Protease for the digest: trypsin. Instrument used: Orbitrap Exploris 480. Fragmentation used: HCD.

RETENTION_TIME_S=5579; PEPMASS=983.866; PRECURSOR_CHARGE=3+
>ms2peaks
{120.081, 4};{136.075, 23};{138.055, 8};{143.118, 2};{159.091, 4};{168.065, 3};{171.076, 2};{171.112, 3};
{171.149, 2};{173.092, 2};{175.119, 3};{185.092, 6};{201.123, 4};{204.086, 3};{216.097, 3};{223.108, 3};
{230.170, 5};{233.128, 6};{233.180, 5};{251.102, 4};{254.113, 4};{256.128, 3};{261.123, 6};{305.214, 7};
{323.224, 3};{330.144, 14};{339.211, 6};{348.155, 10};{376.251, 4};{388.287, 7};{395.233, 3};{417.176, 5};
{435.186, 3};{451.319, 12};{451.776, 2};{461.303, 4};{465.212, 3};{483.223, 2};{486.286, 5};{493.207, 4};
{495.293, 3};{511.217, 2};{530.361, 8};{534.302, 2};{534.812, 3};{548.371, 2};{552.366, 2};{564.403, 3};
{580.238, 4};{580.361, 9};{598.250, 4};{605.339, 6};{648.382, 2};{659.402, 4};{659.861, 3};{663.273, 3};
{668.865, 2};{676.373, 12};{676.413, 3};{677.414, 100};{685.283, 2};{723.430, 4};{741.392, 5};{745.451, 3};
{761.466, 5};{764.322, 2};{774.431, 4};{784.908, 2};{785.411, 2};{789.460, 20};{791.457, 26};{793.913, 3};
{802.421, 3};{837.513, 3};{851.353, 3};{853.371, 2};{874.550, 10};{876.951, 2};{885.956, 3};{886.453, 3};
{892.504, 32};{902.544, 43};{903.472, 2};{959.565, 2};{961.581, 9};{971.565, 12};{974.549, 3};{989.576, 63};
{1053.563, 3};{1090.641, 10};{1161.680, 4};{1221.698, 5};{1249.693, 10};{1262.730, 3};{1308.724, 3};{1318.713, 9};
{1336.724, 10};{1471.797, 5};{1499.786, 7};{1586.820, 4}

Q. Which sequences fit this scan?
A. RYTIAALLSPYSYSTTAVVTNPK(+304.21)E
Match confidence: high

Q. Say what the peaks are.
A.
y3: 677.414
b9: 989.576
b8: 902.544
y5: 892.504
y4: 791.457
imm Y: 136.075
b7: 789.460
internal-SPY-18: 330.144
b6: 676.373
b9-18: 971.565
y7: 1090.641
b11: 1249.693
internal-SPY: 348.155
a8: 874.550
b12: 1336.724
b12-18: 1318.713
a9: 961.581
y2: 580.361
internal-PK(+304.21): 530.361
b13: 1499.786
intact tag: 305.214
internal-PY-28: 233.128
internal-SP: 185.092
y3^2: 339.211
b5: 605.339
internal-PY: 261.123
b9-18^2: 486.286
a13: 1471.797
b13-18^2: 741.392
a11: 1221.698
a7: 761.466
y8: 1161.680
internal-YS: 251.102
b14: 1586.820
internal-PYSYS: 598.250
y3-18: 659.402
internal-LS: 201.123
y4-17: 774.431
b16-17^2: 886.453
b14^2: 793.913
b7^2: 395.233
internal-YS-28: 223.108
internal-SPYS: 435.186
internal-TNPK(+304.21): 745.451
b9^2: 495.293
b12-18^2: 659.861
internal-AV: 171.112
b10-18^2: 534.812
internal-TN: 216.097
b16-18^2: 885.956
a12: 1308.724
y9: 1262.730
y6-17: 974.549
b12^2: 668.865
a6: 648.382
b14-18^2 isotope: 785.411
internal-TA: 173.092
b4: 534.302
internal-AV-28: 143.118
b8^2: 451.776
internal-PYSY: 511.217
b14-18^2: 784.908

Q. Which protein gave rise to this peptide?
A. Transthyretin (TTR, P02766), residues 124 to 147.

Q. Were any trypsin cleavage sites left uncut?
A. 2 (after R1 and K23).

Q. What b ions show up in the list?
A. b4, b5, b6, b7, b8, b9, b11, b12, b13 and b14.

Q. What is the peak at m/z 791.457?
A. The ion y4 gives the peak at m/z 791.457; it corresponds to the last 4 residues (NPKE), charge 1+.